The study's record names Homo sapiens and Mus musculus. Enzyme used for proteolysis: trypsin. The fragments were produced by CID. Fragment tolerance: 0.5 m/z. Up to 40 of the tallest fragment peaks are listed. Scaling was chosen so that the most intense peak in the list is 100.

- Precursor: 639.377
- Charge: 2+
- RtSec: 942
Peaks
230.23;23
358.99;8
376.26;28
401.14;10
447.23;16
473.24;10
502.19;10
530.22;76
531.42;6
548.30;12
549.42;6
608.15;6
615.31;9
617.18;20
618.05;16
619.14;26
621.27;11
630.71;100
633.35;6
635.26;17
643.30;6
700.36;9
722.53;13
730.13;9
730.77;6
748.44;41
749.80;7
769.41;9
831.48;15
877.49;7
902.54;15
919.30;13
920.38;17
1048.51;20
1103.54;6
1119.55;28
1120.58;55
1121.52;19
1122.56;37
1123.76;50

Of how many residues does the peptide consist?
A total of 8 residues.

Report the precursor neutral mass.
Computed: 1276.739 Da. Method: (m/z − 1.00728) × 2.

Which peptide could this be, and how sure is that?
(tmt)-GNEISTAK(tmt) (99%)

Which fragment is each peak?
y1 376.26 | b2 401.14 | y2 447.23 | a3 502.19 | b3 530.22 | y3 548.30 | a4 615.31 | precursor-H2O++ 630.71 | y4 635.26 | b4 643.30 | y5 748.44 | b6 831.48 | y6 877.49 | b7 902.54